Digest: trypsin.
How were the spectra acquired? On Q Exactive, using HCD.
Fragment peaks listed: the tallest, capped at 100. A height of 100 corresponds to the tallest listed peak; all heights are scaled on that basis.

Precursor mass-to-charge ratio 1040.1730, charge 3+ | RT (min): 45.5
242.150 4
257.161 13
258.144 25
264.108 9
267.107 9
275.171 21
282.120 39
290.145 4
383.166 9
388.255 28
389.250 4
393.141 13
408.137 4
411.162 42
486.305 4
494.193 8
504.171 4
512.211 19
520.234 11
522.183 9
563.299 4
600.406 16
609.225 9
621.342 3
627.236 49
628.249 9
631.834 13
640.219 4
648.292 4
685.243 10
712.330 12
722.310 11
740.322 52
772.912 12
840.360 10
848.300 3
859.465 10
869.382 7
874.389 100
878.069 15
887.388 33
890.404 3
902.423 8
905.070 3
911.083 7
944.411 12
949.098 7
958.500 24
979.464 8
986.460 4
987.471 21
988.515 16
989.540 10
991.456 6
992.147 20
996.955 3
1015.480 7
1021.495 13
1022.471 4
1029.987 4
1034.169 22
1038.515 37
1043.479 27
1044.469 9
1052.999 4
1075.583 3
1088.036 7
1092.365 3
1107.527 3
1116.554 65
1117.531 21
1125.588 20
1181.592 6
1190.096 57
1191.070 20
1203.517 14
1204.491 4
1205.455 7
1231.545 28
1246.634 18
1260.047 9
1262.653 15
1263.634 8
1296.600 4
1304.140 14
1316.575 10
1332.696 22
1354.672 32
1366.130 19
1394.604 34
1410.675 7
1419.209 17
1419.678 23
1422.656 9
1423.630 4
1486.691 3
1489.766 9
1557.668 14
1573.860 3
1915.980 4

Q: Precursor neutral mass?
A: 3117.497 Da, the result of (m/z minus 1.00728) times 3.

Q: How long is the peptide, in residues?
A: 28 residues long.

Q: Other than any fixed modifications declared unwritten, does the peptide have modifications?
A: Yes, this peptide has carbamidomethylation on C11.

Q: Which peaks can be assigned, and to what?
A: 275.171 y2+ | 388.255 y3+ | 600.406 y5+ | 988.515 y9+ | 1125.588 y10+ | 563.299 y10++ | 1262.653 y11+ | 631.834 y11++ | 1489.766 y13+ | 1915.980 y17+ | 958.500 y17++ | 1038.515 y18++ | 1088.036 y19++ | 1116.554 y20++ | 1190.096 y21++ | 1246.634 y22++ | 1304.140 y23++ | 1354.672 y24++ | 1419.209 y25++ | 992.147 y26+++ | 282.120 b3+ | 411.162 b4+ | 512.211 b5+ | 627.236 b6+ | 740.322 b7+ | 887.388 b8+ | 944.411 b9+ | 1043.479 b10+ | 1203.517 b11+ | 1260.047 b23++ | 1316.575 b24++ | 1366.130 b25++ | 1422.656 b26++ | 1486.691 b27++ | 257.161 y2-H2O+ | 258.144 y2-NH3+ | 1029.987 y18-NH3++ | 1181.592 y21-NH3++ | 1410.675 y25-NH3++ | 264.108 b3-H2O+ | 494.193 b5-H2O+ | 609.225 b6-H2O+ | 722.310 b7-H2O+ | 869.382 b8-H2O+ | 383.166 a4+ | 712.330 a7+ | 1015.480 a10+ | 1034.169 p-H2O+++ | 242.150 internal IQ | 267.107 internal HE

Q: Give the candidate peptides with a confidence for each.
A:
#1 SGHETDIFGVC(cam)PTEVVQHHESGDLVIQK (prob. 99%)